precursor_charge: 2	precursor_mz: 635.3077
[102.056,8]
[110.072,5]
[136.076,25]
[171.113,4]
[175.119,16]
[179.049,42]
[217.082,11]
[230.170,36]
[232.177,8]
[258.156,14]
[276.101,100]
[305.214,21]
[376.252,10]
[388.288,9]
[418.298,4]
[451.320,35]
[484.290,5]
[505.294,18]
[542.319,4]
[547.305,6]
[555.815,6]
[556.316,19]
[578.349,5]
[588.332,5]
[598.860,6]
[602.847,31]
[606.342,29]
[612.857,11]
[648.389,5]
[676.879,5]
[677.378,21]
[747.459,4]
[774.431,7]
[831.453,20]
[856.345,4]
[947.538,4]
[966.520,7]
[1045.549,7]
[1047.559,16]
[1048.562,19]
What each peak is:
179.049: y1
276.101: y2
376.252: b1
505.294: b2
606.342: b3
774.431: b5
831.453: b6
588.332: b3-H2O
578.349: a3
102.056: Imm-E
136.076: Imm-Y
305.214: tag ion
Possible identities: {"(+304.21)-AETPAGYPC(+57.02)": "very high, 99%"}
PTMs: a TMTpro tag on the N-terminus and carbamidomethylation on C9
Formula: C49[13C]7H85N11[15N]2O18S
Calculated monoisotopic mass: 1268.6032 Da
Termini: one end was not made by the enzyme
Residues the ladder does not order: P4-A5

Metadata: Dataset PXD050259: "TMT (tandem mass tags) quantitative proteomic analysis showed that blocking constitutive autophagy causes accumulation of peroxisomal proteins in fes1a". Organism(s): Arabidopsis thaliana. The study asks how autophagy contributes to acquired thermotolerance in Arabidopsis lacking the HSP70 co-chaperone FES1a. atg7 and atg7 fes1a seedlings were heat-acclimated, exposed to lethal heat stress and allowed to recover for 24 h, with unstressed seedlings as controls, in three biological replicates. Proteomes were compared by TMT quantitative proteomics. Sample details: material: seedlings; medium: MS solid medium. Protein digestion was performed with trypsin. Recorded with HCD fragmentation (instrument: Q Exactive HF).